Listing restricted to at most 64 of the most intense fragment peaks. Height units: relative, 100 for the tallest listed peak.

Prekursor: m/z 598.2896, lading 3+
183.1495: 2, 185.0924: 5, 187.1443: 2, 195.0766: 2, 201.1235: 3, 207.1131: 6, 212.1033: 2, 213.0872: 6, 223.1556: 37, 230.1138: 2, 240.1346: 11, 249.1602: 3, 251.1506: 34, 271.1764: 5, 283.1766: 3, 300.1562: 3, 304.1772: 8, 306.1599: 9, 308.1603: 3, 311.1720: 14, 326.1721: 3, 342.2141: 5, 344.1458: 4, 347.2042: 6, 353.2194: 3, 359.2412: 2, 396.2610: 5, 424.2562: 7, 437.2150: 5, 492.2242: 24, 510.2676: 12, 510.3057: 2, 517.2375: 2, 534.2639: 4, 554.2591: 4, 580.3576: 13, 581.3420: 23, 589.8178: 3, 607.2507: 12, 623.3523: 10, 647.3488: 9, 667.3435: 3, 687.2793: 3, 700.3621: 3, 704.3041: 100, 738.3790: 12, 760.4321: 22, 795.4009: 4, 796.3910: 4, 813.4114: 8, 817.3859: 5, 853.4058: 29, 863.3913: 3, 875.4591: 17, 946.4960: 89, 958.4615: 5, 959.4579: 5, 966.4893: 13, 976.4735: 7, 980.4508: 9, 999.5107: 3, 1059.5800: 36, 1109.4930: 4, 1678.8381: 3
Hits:
- QKENAIEYLPDGEMR (very high, 99%)
Molecular formula: C76H121N21O27S
Calculated monoisotopic mass: 1791.8461 Da
Precursor error: +0.5 ppm
Organism: Saccharomyces cerevisiae
Order not fixed by the main ion series: Q1-I6, G12-E13, M14-R15
Matched peaks: b3-NH3++ = 185.09 | b2-NH3+ = 240.13 | y2+ = 306.16 | int. LPD = 326.17 | y6-NH3++ = 344.15 | y4+ = 492.22 | b5-NH3+ = 554.26 | y5+ = 607.25 | b6-NH3+ = 667.34 | y6-NH3+ = 687.28 | y6+ = 704.30 | b7-H2O+ = 795.40 | b7-NH3+ = 796.39 | b7+ = 813.41 | y7+ = 817.39 | b8-H2O+ = 958.46 | b8-H2O+ isotope = 959.46 | b8+ = 976.47 | y8+ = 980.45 | y9+ = 1109.49

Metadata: The biological source of the sample is Saccharomyces cerevisiae. Strep-Tactin affinity pull-down eluates reduced (TCEP), alkylated (IAA), S-trap tryptic digestion, OASIS desalting; nano-LC C18 (50 cm) 90 min gradient, data-dependent HCD on Orbitrap Fusion Lumos. The sample: material: affinity pull-down eluate. Digestion: trypsin. The mass spectrometer was Orbitrap Fusion Lumos. Charge deconvolution was applied to those fragments whose charge was readable.